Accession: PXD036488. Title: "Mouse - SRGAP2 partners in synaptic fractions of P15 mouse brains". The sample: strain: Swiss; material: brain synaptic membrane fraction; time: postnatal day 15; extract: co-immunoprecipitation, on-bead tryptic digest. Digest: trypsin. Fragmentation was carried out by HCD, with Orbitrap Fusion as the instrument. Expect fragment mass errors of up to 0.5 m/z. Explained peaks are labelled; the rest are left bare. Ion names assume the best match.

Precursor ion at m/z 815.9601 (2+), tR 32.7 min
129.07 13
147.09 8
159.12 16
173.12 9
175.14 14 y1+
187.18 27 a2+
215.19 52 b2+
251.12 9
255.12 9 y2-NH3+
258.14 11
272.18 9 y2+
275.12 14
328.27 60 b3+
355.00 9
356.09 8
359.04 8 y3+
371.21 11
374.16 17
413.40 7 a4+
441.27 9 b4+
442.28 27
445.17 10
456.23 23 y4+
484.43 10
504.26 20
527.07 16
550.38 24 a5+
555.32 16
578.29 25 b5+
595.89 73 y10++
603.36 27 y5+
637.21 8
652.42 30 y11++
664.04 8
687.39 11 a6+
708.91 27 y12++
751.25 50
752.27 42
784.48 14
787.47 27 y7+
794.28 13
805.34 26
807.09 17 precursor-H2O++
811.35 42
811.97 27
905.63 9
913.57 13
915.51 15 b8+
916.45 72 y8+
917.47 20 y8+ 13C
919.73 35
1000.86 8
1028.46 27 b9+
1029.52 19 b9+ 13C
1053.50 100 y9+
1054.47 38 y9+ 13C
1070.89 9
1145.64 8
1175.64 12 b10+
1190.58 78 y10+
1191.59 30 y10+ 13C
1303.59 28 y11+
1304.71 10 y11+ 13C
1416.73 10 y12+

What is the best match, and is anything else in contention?
1) TIIIHHEAIFPSPR [confident]

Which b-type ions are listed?
b2, b3, b4, b5, b8, b9 and b10.